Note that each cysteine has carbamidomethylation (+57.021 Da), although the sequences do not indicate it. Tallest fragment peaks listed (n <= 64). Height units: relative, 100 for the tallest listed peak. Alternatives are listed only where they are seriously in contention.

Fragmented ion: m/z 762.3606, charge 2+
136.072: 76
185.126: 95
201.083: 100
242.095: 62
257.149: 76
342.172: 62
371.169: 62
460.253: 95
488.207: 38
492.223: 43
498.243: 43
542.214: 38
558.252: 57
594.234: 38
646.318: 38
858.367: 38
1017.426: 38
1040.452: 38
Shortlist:
1. ALAEVYACADGQQK, 90%
Mods: only the fixed ones | Share of listed intensity explained: 31% | From protein: Catalase-peroxidase (katG, A6T9H9) | Position in protein: 692-705 | Taxon: Klebsiella pneumoniae | Measured neutral mass: 1522.707 Da | Residues whose order the peaks leave open: A1-L2, A3-V5, Y6-C8, A9-D10, G11-K14
Marked peaks:
ion	m/z
b2	185.126
y4	460.253
y5-NH3	558.252
y6	646.318
y9	1040.452

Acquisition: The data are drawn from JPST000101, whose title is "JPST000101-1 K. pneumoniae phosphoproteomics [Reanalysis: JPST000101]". The sample was prepared from Klebsiella pneumoniae. The sample: extract: phosphopeptide enrichment. Proteins were proteolysed with trypsin. Instrument = TripleTOF 5600.